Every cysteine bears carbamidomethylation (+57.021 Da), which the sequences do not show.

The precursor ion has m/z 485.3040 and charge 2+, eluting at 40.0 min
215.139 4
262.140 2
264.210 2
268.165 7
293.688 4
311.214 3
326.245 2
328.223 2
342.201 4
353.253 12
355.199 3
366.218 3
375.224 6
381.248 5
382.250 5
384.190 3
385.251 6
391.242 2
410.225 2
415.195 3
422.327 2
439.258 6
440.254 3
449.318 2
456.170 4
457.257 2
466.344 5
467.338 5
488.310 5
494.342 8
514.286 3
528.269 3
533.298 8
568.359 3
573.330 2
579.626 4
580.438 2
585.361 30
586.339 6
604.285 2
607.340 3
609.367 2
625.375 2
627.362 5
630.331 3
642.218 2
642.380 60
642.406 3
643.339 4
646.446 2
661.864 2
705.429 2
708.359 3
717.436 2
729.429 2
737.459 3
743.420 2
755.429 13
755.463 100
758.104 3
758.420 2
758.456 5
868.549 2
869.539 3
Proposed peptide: TLLGPLIDK - 99%
PTMs: none; Elemental formula: C45H80N10O13; Mass error: +2.9 ppm; Intensity explained: 57%; Backbone bonds with an ion: 7 of 8; Protein match: aldehyde dehydrogenase (NAD(+)) (CCNA_01274, A0A0H3C7Q9)
Peak assignments: 215.14 = b2 | 262.14 = y2 | 268.17 = int LGP | 328.22 = b3 | 342.20 = int LID | 375.22 = y3 | 381.25 = int LLGP | 439.26 = int PLID | 488.31 = y4 | 585.36 = y5 | 642.38 = y6 | 737.46 = y7-H2O | 755.46 = y7 | 868.55 = y8

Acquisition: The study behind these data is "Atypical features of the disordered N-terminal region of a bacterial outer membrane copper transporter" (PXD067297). The sample was sourced from Caulobacter vibrioides NA1000. The sample: strain: NA1000; medium: PYE. Enzyme used for proteolysis: trypsin. For these measurements the instrument was timsTOF Pro.